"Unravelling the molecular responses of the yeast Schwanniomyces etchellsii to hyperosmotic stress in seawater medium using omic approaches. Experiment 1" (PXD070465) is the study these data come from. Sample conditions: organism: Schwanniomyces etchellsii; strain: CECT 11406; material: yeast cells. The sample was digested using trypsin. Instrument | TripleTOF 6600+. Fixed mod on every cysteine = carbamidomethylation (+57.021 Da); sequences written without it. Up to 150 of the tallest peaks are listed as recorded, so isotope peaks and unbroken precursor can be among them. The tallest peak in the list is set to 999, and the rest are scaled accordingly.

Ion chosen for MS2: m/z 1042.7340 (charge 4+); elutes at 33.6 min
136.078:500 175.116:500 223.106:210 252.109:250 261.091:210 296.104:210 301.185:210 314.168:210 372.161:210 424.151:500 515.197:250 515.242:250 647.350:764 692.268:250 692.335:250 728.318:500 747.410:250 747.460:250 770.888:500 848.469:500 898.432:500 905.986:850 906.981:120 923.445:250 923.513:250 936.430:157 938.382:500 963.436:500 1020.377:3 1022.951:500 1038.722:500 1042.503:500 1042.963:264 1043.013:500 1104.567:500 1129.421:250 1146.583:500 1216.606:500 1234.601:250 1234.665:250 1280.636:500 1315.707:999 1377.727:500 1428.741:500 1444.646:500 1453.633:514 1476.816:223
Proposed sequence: VRPFKFEDFNPYSVSYFWDKDEEDDDHLEVFPR
How sure: 0.60
Other contenders: something unlisted - 0.40
Observed mass: 4166.907 Da
Fragment assignments: 175.116: y1 | 647.350: y5 | 1022.951: y16++ | 1444.646: y23++ | 963.436: y23+++ | 1280.636: b10 | 770.888: b12++ | 898.432: b15-H2O++ | 136.078: immonium Y